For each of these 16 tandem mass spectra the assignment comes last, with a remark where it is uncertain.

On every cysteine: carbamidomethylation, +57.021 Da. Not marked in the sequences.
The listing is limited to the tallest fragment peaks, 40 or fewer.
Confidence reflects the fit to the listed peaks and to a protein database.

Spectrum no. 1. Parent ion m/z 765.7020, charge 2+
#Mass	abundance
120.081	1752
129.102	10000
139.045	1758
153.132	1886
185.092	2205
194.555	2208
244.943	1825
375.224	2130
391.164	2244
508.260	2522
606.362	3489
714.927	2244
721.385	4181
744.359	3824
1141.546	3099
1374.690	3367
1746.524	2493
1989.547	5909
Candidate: none found

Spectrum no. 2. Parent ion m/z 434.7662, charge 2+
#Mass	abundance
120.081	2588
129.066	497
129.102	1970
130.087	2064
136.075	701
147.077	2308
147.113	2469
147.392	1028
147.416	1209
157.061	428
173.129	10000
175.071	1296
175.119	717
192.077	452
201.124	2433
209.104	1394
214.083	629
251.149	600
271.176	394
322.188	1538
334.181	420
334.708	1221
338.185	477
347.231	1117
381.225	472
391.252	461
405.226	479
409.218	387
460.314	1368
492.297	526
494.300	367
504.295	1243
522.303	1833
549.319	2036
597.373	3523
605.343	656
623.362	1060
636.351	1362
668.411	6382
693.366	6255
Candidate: SLAHLTVK
How sure: 98%
Mass error: +0.1 ppm
Residues the ladder does not order: T6-V7
Fragment annotation: 129.102 (y_1-18), 130.087 (y_1-17), 147.113 (y_1), 173.129 (a_2), 201.124 (b_2), 209.104 (int(AH)), 251.149 (int(HL)), 322.188 (int(LAH)), 334.708 (y_6(2+)), 347.231 (y_3), 381.225 (a_4), 391.252 (y_7(2+)), 409.218 (b_4), 460.314 (y_4), 504.295 (b_5-18), 522.303 (b_5), 597.373 (y_5), 605.343 (b_6-18), 668.411 (y_6)

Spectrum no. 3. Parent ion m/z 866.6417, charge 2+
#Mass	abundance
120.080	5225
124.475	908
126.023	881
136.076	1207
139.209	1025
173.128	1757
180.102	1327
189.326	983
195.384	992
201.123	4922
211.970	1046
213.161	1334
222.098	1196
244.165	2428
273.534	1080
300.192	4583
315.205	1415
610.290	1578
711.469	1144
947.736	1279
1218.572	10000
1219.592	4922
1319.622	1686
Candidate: unknown

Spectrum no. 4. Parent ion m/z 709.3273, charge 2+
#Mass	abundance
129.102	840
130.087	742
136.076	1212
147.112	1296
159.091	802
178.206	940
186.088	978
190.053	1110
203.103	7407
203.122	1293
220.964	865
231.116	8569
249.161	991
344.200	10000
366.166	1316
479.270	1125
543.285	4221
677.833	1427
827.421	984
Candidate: none found

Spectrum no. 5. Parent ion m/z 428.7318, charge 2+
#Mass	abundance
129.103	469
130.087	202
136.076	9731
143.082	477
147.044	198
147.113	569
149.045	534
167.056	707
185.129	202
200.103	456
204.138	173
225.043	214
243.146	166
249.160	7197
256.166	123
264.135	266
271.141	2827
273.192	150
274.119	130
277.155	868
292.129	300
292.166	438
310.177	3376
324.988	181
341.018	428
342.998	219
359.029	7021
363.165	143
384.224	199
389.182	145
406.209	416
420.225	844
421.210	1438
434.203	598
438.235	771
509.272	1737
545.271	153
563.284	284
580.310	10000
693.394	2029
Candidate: YIAAQYK
How sure: 98%
Mass error: -0.0 ppm
Residues the ladder does not order: none
Fragment annotation: 129.103 (y_1-18), 130.087 (y_1-17), 136.076 (Imm-Y), 143.082 (int(AA)), 147.113 (y_1), 185.129 (int(IA)), 200.103 (int(AQ)), 249.160 (a_2), 256.166 (int(IAA)), 264.135 (int(QY-28)), 271.141 (int(AAQ)), 277.155 (b_2), 292.129 (int(QY)), 292.166 (y_2-18), 310.177 (y_2), 363.165 (int(AQY)), 384.224 (int(IAAQ)), 420.225 (y_3-18), 421.210 (y_3-17), 434.203 (int(AAQY)), 438.235 (y_3), 509.272 (y_4), 563.284 (y_5-17), 580.310 (y_5), 693.394 (y_6)

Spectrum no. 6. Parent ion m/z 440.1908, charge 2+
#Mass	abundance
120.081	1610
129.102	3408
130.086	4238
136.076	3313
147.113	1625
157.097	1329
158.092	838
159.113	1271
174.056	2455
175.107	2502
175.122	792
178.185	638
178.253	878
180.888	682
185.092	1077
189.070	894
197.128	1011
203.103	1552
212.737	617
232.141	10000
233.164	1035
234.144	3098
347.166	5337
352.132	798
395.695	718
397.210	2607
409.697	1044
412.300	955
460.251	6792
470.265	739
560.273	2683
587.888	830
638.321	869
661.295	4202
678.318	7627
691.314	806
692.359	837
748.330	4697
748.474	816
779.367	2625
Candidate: MGMYYSK
How sure: 98%
Mass error: +0.5 ppm
Residues the ladder does not order: none
Fragment annotation: 129.102 (y_1-18), 130.086 (y_1-17), 136.076 (Imm-Y), 147.113 (y_1), 189.070 (b_2), 234.144 (y_2), 352.132 (int(GMY)), 397.210 (y_3), 560.273 (y_4), 691.314 (y_5), 748.330 (y_6)

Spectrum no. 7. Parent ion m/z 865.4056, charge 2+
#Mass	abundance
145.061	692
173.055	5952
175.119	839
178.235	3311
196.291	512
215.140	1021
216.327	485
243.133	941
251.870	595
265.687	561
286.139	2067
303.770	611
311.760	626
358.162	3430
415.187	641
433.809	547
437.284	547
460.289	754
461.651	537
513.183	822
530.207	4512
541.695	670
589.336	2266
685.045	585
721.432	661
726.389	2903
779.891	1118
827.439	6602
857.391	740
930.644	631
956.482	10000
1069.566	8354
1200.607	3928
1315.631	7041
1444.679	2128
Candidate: DAVEDYRYCINRR
How sure: 70%
Fragment annotation: 175.119 (y_1), 286.139 (b_3), 415.187 (b_4), 530.207 (b_5), 1200.607 (y_8), 1315.631 (y_9), 1444.679 (y_10)

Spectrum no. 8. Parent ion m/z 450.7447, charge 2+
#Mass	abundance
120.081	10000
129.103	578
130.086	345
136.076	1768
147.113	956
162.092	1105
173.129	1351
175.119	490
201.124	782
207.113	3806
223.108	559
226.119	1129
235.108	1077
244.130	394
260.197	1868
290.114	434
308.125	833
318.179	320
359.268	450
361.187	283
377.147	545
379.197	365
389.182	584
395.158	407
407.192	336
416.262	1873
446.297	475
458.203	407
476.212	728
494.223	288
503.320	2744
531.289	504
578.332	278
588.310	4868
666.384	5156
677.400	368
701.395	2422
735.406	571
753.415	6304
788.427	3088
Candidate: FSYGSVLK
How sure: 99%
Mass error: -0.5 ppm
Residues the ladder does not order: none
Fragment annotation: 120.081 (Imm-F), 129.103 (y_1-18), 130.086 (y_1-17), 136.076 (Imm-Y), 147.113 (y_1), 207.113 (a_2), 226.119 (int(GSV-18)), 235.108 (b_2), 244.130 (int(GSV)), 260.197 (y_2), 290.114 (int(SYG-18)), 308.125 (int(SYG)), 359.268 (y_3), 395.158 (int(SYGS)), 407.192 (int(YGSV)), 446.297 (y_4), 503.320 (y_5), 666.384 (y_6), 735.406 (y_7-18), 753.415 (y_7)

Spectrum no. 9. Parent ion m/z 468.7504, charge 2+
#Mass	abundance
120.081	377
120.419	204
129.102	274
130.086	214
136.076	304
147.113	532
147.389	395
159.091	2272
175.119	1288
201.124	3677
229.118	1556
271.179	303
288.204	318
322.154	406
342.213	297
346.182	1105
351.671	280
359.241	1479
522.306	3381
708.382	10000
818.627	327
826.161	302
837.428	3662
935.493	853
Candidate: VEWYALR
How sure: 98%
Mass error: -0.3 ppm
Residues the ladder does not order: none
Fragment annotation: 136.076 (Imm-Y), 159.091 (Imm-W), 175.119 (y_1), 201.124 (a_2), 229.118 (b_2), 271.179 (y_2-17), 288.204 (y_2), 342.213 (y_3-17), 346.182 (y_5-17(2+)), 359.241 (y_3), 522.306 (y_4), 708.382 (y_5), 837.428 (y_6)

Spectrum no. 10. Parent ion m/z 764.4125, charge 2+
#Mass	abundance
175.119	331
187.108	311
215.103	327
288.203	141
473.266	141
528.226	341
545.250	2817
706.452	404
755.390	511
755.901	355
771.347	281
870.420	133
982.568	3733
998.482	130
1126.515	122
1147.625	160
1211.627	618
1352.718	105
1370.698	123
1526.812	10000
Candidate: none found

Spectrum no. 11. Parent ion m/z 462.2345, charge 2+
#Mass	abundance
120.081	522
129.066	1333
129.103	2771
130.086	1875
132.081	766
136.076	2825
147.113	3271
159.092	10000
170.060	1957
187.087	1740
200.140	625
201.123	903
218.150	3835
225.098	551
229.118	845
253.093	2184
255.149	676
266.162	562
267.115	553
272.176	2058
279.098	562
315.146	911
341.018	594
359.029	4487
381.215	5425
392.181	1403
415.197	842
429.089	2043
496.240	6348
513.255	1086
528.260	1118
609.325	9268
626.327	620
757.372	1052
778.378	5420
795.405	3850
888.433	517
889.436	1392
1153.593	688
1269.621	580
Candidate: GAWIDYAK
How sure: 98%
Mass error: -0.5 ppm
Residues the ladder does not order: G1-A2
Fragment annotation: 129.066 (b_2), 129.103 (y_1-18), 130.086 (y_1-17), 136.076 (Imm-Y), 147.113 (y_1), 159.092 (Imm-W), 200.140 (y_2-18), 201.123 (y_2-17), 218.150 (y_2), 229.118 (int(ID)), 279.098 (int(DY)), 315.146 (b_3), 381.215 (y_3), 392.181 (int(IDY)), 415.197 (int(WID)), 496.240 (y_4), 609.325 (y_5), 778.378 (y_6-17), 795.405 (y_6)

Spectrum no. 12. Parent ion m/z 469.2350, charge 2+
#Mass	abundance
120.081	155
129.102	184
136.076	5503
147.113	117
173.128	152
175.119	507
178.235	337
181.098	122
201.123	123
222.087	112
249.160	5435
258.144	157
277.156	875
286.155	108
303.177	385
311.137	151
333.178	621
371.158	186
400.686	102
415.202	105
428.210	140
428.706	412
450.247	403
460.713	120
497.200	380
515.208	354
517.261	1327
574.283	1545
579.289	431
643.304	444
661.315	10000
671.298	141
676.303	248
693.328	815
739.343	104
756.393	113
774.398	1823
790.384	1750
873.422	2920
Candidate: YLSGPSGEK
How sure: 95%
Mass error: +0.2 ppm
Residues the ladder does not order: P5-S6, G7-E8
Fragment annotation: 129.102 (y_1-18), 136.076 (Imm-Y), 147.113 (y_1), 173.128 (int(LS-28)), 201.123 (int(LS)), 249.160 (a_2), 258.144 (y_2-18), 277.156 (b_2), 333.178 (y_3), 371.158 (int(PSGE)), 517.261 (y_5), 574.283 (y_6), 643.304 (y_7-18), 661.315 (y_7), 756.393 (y_8-18), 774.398 (y_8)

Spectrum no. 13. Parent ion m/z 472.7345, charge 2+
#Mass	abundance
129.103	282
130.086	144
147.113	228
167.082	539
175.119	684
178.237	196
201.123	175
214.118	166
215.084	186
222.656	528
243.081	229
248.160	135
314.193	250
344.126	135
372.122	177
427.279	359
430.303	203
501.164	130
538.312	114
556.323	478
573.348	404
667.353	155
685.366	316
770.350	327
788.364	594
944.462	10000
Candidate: (pyro)-QMEELRR
How sure: 80%
Fragment annotation: 175.119 (y_1), 215.084 (a_2), 243.081 (b_2), 314.193 (y_2-17), 344.126 (a_3), 372.122 (b_3), 427.279 (y_3-17), 501.164 (b_4), 556.323 (y_4-17), 573.348 (y_4), 685.366 (y_5-17), 770.350 (b_6), 944.462 (p)

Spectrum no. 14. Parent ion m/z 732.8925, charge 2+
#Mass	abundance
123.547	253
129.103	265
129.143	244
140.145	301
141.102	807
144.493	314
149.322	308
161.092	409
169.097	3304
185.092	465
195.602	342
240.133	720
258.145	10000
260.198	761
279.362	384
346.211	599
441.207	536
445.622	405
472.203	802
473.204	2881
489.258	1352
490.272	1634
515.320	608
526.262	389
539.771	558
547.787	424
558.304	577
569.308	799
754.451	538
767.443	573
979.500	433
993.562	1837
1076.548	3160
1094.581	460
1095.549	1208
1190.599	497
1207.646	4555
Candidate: SPQQKPAAANTIPAA
How sure: 90%
Mass error: -1.9 ppm
Residues the ladder does not order: S1-P2, P6-T11
Fragment annotation: 141.102 (int(PA-28)), 161.092 (y_2), 169.097 (int(PA)), 185.092 (b_2), 240.133 (y_3-18), 258.145 (y_3), 441.207 (b_4), 526.262 (int(PAAANT)), 547.787 (b_11(2+)), 569.308 (b_5), 1076.548 (b_11-18), 1190.599 (b_12-17), 1207.646 (b_12)

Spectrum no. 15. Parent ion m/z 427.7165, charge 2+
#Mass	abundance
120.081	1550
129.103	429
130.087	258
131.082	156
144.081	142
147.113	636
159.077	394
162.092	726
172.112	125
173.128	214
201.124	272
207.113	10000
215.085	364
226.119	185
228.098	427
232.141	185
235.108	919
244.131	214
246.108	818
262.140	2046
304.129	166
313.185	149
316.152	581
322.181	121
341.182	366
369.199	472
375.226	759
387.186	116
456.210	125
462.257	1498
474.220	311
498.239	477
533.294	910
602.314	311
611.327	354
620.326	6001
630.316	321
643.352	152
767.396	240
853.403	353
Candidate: SFSASLDK
How sure: 99%
Mass error: +0.4 ppm
Residues the ladder does not order: none
Fragment annotation: 120.081 (Imm-F), 129.103 (y_1-18), 130.087 (y_1-17), 131.082 (int(SA-28)), 147.113 (y_1), 159.077 (int(SA)), 173.128 (int(SL-28)), 201.124 (int(SL)), 207.113 (a_2), 228.098 (int(SAS-18)), 235.108 (b_2), 244.131 (y_2-18), 246.108 (int(SAS)), 262.140 (y_2), 304.129 (b_3-18), 316.152 (int(SLD)), 375.226 (y_3), 387.186 (int(ASLD)), 462.257 (y_4), 533.294 (y_5), 602.314 (y_6-18), 620.326 (y_6), 767.396 (y_7)

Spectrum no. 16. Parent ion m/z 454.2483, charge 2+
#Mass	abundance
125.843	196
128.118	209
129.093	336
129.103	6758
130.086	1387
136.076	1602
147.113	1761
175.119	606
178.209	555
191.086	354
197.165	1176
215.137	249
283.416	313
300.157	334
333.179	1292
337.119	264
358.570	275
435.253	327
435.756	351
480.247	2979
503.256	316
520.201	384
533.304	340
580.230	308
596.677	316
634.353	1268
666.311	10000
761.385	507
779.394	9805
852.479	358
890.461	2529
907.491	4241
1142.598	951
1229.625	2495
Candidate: KLGEFGEK
How sure: 90%
Mass error: +1.1 ppm
Residues the ladder does not order: G3-E4, G6-E7
Fragment annotation: 129.103 (y_1-18), 130.086 (y_1-17), 147.113 (y_1), 300.157 (int(LGE)), 333.179 (y_3), 480.247 (y_4), 666.311 (y_6), 761.385 (b_7), 779.394 (y_7), 907.491 (p)

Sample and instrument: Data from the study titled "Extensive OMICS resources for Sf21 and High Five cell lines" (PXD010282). The study covers Spodoptera frugiperda and Trichoplusia ni. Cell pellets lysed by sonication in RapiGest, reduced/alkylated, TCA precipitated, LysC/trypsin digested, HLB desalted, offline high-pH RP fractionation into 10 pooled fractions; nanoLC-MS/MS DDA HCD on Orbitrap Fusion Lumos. The proteins were cleaved with trypsin. Multiply charged fragments may be listed at their singly charged m/z, since the data were charge-deconvoluted.